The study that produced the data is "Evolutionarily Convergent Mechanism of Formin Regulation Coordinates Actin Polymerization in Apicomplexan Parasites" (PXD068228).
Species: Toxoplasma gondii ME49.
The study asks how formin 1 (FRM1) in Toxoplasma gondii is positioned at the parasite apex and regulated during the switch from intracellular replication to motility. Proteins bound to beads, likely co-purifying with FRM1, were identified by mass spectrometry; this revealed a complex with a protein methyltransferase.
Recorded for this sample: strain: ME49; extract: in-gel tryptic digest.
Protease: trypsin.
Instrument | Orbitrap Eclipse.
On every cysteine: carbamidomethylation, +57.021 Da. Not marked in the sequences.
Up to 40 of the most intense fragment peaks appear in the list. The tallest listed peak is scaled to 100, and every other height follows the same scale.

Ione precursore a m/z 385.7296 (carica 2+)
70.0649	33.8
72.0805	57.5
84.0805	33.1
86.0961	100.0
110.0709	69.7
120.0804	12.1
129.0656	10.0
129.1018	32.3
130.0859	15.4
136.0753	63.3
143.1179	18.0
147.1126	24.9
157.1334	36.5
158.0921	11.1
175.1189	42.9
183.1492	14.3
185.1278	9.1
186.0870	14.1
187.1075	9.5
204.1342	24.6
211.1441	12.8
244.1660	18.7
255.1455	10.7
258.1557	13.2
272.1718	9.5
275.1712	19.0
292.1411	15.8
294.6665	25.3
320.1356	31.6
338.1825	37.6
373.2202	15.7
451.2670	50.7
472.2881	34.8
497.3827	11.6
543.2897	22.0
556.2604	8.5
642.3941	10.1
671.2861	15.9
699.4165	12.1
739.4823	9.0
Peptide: AGGLVTPR
Estimated confidence: 99%
Elemental formula: C33H59N11O10; Calculated monoisotopic mass: 769.4446 Da; Mass error: +0.0 ppm; Share of listed intensity explained: 36%; Source protein: Adenylate cyclase, putative (TGME49_270865, S8EYF2); Species: Toxoplasma gondii; Neutral mass: 769.445 Da; Stretches of unproven order: none
Ions assigned:
70.0649,Imm-P
72.0805,Imm-V
86.0961,Imm-L/I
129.0656,b2
158.0921,a3
175.1189,y1
186.0870,b3
255.1455,y2-17
272.1718,y2
373.2202,y3
472.2881,y4
642.3941,y6
699.4165,y7